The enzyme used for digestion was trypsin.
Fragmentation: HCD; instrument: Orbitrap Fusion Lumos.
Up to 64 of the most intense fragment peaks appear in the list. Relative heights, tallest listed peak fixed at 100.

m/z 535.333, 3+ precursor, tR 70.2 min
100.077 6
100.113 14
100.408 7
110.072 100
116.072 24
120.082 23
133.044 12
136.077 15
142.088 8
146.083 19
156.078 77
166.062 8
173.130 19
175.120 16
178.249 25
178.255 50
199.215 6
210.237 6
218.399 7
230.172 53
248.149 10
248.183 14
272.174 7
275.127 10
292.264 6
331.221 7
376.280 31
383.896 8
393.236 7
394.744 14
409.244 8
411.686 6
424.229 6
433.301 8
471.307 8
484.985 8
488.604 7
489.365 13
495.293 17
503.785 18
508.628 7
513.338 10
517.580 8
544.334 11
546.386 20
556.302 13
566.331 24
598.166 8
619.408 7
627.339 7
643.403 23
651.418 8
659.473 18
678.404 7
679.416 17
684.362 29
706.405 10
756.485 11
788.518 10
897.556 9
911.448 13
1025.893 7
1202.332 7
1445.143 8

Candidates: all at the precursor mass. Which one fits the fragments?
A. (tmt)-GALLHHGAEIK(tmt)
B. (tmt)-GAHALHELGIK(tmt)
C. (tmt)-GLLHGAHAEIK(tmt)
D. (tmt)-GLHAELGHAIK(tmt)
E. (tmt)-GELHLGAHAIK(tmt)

(tmt)-GAHALHELGIK(tmt), labeled B. Match counts for b and y ions: 3 for A, 9 for B, 2 for C, 2 for D and 2 for E.

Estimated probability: 0.99
Fragment assignments: 110.072 imm H | 230.172 intact tag | 248.149 b3++ | 376.280 y1 | 489.365 y2 | 495.293 b3 | 546.386 y3 | 566.331 b4 | 651.418 a5 | 659.473 y4 | 679.416 b5 | 788.518 y5